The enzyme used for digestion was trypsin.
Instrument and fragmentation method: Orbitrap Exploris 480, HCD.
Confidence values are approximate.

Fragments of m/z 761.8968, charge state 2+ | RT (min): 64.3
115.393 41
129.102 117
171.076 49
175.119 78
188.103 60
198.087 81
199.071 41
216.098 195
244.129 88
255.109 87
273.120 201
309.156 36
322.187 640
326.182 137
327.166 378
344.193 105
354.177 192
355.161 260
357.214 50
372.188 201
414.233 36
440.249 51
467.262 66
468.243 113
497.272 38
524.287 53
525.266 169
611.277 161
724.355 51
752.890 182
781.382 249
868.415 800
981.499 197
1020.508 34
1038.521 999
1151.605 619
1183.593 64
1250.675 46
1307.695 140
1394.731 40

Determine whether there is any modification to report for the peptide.
No, none to report.

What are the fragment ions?
y1: 175.12
a2: 188.10
b2-H2O: 198.09
b2-NH3: 199.07
b2: 216.10
internal SGV: 244.13
b3-H2O: 255.11
b3: 273.12
y2: 322.19
a4: 344.19
b4-H2O: 354.18
b4-NH3: 355.16
internal SGVL: 357.21
b4: 372.19
b5-H2O: 467.26
b5-NH3: 468.24
b6-H2O: 524.29
b6-NH3: 525.27
y5: 611.28
y6: 724.36
precursor-H2O^2: 752.89
y7: 781.38
y8: 868.42
y9: 981.50
y10-H2O: 1020.51
y10: 1038.52
y11: 1151.61
b13-H2O: 1183.59
y12: 1250.68
y13: 1307.70
y14: 1394.73

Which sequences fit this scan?
QSGVLGISGISSDFR (prob. 0.99)

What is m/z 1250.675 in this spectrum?
m/z 1250.675 is labelled y12, which refers to the last 12 residues (VLGISGISSDFR), charge 1+.

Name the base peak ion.
The identity of the m/z 1038.521 peak is y10: the last 10 residues (GISGISSDFR), charge 1+.